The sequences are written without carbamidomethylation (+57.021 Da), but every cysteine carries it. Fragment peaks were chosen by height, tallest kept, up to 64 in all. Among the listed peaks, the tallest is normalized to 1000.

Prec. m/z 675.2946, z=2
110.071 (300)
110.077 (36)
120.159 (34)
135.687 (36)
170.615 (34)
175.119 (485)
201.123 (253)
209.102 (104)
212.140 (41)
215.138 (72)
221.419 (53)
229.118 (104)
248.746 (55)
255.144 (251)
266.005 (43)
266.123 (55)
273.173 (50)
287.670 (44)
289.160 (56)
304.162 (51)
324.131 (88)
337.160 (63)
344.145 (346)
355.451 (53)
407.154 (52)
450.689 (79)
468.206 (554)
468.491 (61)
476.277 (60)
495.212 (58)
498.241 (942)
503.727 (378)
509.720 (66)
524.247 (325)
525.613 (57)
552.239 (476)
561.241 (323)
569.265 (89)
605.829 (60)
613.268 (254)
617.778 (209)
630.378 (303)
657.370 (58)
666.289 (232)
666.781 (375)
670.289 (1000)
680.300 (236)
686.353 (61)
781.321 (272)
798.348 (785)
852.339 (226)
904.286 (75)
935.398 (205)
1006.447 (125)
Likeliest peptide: DLDAHQGN(deam)GHER, 0.99
Modifications: deamidation on N8; Molecular formula: C53H80N20O22; Calculated mass: 1348.5756 Da; Precursor mass error: -0.7 ppm; Intensity explained: 82%; Cleavages seen: 10 of 11; From protein: Histone deacetylase 11 (HDAC11, Q96DB2); Protein positions: 179-190; Species: Homo sapiens; Precursor neutral mass: 1348.575 Da; Order not shown by the fragments: G9-H10
Peak assignments: 175.119: y1, 304.162: y2, 498.241: y4, 613.268: y5, 670.289: y6, 798.348: y7, 935.398: y8, 468.206: y8++, 1006.447: y9, 503.727: y9++, 561.241: y10++, 617.778: y11++, 229.118: b2, 344.145: b3, 552.239: b5, 680.300: b6, 852.339: b8, 781.321: y7-NH3, 495.212: y9-NH3++, 201.123: a2, 524.247: a5, 666.289: p-H2O++, 666.781: p-NH3++, 209.102: AH internal, 266.123: HQ internal, 324.131: DAH internal, 337.160: AHQ internal, 110.071: imm H

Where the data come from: The analysed material came from Homo sapiens. Ions fragmented via HCD.